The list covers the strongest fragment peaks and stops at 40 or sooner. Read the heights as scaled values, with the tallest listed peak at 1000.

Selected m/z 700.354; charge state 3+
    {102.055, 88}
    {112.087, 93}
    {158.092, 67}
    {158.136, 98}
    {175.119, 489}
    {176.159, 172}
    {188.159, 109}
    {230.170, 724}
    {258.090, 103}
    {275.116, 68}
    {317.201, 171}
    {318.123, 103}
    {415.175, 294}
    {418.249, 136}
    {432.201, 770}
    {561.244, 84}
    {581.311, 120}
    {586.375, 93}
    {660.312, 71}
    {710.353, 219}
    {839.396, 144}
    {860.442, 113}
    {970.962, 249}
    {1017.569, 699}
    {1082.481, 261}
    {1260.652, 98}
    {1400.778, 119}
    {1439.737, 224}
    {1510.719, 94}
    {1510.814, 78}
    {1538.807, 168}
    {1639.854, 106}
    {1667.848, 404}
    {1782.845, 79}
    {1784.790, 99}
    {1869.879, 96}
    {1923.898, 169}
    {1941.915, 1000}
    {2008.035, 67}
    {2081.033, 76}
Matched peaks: {"y1+ +R": 175.119, "y3+ +PC[+57.0215]": 432.201, "y4+ +E": 561.244, "y5+ +V": 660.312, "y6+ +K[+229.1629]": 1017.569, "y8+ +QD": 1260.652, "y12+": 1782.845, "b1+ +[+229.1629]-S": 317.201, "b2+ +T": 418.249, "b3+ +Y": 581.311, "b4+ +E": 710.353, "b5+ +E": 839.396, "b7+ +QD": 1082.481, "b8+ +K[+229.1629]": 1439.737, "b9+ +V": 1538.807, "b10+ +E": 1667.848, "y1-NH3+": 158.092, "y2-NH3+": 318.123, "y3-NH3+": 415.175, "a9+": 1510.814, "a10+": 1639.854, "internal-PC[+57.0215]": 258.090, "internal-K[+229.1629]VE": 586.375, "imm(E)": 102.055, "imm(R-NH3)": 112.087, "whole tag": 230.170}
Candidate sequences:
#1 [+229.1629]-STYEEQDK[+229.1629]VEPC[+57.0215]R, probability 0.99
Mods: a TMT 6/10/11-plex tag on the N-terminus, a TMT 6/10/11-plex tag on K8 and carbamidomethylation on C12
Formula: C83[13C]8H145N21[15N]2O31S
Intensity explained: 70%
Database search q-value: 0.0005
Protein match: Mitochondrial-processing peptidase subunit beta (NEMVEDRAFT_v1g168160, A7S9Y6)
Measured neutral mass: 2098.040 Da
Order not shown by the fragments: Q6-D7, P11-C12

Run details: The sample analysed here came from Nematostella vectensis. Sample conditions: material: decellularized mesoglea (extracellular matrix). The digest was prepared with trypsin. Instrument for these spectra: Q Exactive.